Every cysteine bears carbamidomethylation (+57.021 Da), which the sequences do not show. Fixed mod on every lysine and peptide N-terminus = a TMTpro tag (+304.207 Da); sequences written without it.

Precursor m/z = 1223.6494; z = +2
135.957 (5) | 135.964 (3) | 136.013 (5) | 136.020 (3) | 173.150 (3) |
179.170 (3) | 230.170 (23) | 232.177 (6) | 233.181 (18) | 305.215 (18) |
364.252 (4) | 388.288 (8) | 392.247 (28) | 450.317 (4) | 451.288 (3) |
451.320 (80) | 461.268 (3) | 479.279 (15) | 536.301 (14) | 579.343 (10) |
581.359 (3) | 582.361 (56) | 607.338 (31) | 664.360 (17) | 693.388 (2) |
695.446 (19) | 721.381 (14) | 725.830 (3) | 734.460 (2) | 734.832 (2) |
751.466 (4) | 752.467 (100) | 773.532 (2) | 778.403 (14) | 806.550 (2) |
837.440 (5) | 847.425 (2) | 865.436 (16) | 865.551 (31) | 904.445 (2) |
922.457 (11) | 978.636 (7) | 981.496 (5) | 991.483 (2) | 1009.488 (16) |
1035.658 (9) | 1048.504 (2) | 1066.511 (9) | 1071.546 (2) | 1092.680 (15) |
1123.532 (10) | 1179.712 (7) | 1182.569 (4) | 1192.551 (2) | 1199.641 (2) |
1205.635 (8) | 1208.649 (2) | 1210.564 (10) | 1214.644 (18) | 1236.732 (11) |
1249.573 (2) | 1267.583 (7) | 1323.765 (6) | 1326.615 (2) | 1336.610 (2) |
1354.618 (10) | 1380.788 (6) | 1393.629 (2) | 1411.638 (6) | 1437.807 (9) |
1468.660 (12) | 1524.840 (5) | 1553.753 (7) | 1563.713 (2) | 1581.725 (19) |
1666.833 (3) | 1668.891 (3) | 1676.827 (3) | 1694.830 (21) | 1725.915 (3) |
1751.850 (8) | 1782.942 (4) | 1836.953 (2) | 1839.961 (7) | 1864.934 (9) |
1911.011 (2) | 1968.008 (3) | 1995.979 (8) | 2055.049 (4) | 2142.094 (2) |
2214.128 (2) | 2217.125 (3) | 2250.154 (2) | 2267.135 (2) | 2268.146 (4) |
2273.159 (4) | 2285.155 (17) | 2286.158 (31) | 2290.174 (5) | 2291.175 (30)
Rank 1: SSGAGGGSGSGGSGSGGLIGLMK
ID confidence: high, 99%
Calculated mass: 2445.2779 Da | Precursor mass error: +2.6 ppm | Backbone bonds with an ion: 22 of 22 | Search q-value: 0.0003 | Protein: E3 ubiquitin-protein ligase CBL (CBL, P22681) | Species: Homo sapiens | Order not shown by the fragments: none
Fragment annotation: 451.320 (y1) | 582.361 (y2) | 695.446 (y3) | 752.467 (y4) | 865.551 (y5) | 978.636 (y6) | 1035.658 (y7) | 1092.680 (y8) | 1179.712 (y9) | 1236.732 (y10) | 1323.765 (y11) | 1380.788 (y12) | 1437.807 (y13) | 1524.840 (y14) | 1668.891 (y16) | 1725.915 (y17) | 1782.942 (y18) | 1839.961 (y19) | 1911.011 (y20) | 1968.008 (y21) | 2055.049 (y22) | 392.247 (b1) | 479.279 (b2) | 536.301 (b3) | 607.338 (b4) | 664.360 (b5) | 721.381 (b6) | 778.403 (b7) | 865.436 (b8) | 922.457 (b9) | 1009.488 (b10) | 1066.511 (b11) | 1123.532 (b12) | 1210.564 (b13) | 1267.583 (b14) | 1354.618 (b15) | 1411.638 (b16) | 1468.660 (b17) | 1694.830 (b19) | 1751.850 (b20) | 1864.934 (b21) | 1995.979 (b22) | 734.460 (y4-H2O) | 461.268 (b2-H2O) | 847.425 (b8-H2O) | 904.445 (b9-H2O) | 991.483 (b10-H2O) | 1048.504 (b11-H2O) | 1192.551 (b13-H2O) | 1249.573 (b14-H2O) | 1336.610 (b15-H2O) | 1393.629 (b16-H2O) | 1676.827 (b19-H2O) | 364.252 (a1) | 451.288 (a2) | 579.343 (a4) | 693.388 (a6) | 837.440 (a8) | 981.496 (a10) | 1182.569 (a13) | 1326.615 (a15) | 1666.833 (a19) | 1214.644 (precursor-H2O++) | 305.215 (intact tag)

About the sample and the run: The sample derives from Homo sapiens. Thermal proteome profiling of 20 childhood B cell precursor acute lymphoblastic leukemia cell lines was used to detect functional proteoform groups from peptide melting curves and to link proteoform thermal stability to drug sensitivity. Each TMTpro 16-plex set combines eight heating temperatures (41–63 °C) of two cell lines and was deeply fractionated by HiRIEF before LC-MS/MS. The sample: material: cells; health: childhood B cell precursor acute lymphoblastic leukemia; extract: soluble protein after heat treatment; fraction: 57. Enzyme used for proteolysis: trypsin. Setup: Q Exactive HF, HCD.